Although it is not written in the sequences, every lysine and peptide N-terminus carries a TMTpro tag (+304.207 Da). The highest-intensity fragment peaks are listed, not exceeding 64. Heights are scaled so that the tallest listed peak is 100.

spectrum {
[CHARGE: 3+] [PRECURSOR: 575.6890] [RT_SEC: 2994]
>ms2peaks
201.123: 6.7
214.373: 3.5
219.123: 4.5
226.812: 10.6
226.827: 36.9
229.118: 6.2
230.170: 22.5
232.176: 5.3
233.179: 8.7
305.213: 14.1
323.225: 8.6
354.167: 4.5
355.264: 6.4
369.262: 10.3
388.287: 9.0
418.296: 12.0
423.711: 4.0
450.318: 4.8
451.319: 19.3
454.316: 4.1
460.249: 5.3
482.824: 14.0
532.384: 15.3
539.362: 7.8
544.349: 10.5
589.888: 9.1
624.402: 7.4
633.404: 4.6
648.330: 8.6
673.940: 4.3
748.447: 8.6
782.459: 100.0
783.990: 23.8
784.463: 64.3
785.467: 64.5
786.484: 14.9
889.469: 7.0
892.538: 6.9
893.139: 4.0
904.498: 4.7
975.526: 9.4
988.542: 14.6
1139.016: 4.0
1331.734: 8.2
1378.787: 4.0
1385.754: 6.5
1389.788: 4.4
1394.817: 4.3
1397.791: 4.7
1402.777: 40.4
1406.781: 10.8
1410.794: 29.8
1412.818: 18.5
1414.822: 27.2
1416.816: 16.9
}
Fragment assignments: y4 460.249, y6 648.330, y8 889.469, y9 988.542, b1 2+ 369.262, b3 2+ 482.824, b4 2+ 539.362, b5 2+ 589.888, b6 2+ 633.404, b6-H2O 2+ 624.402, intact tag 305.213
Top hit: KVQLTSVGER - 90%
Molecular formula: C63[13C]14H135N17[15N]4O22
Monoisotopic mass: 1724.0442 Da
Error: +0.6 ppm
Explained intensity: 13%
Taxon: Bdellovibrio bacteriovorus
Measured neutral mass: 1724.045 Da
Order not shown by the fragments: V7-R10

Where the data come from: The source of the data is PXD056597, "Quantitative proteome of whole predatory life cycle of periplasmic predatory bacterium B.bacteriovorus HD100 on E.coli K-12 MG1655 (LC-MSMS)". The origin of the sample is Bdellovibrio bacteriovorus HD100. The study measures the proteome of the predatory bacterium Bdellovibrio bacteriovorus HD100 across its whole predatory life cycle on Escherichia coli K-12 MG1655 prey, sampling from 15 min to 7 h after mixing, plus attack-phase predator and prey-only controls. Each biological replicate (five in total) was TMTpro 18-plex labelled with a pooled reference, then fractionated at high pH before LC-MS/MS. Experimental condition: strain: HD100 and K-12 MG1655; material: cell pellet; genotype: wild type; medium: Ca/HEPES buffer. The protease here was trypsin. Spectra were acquired on Orbitrap Fusion Lumos.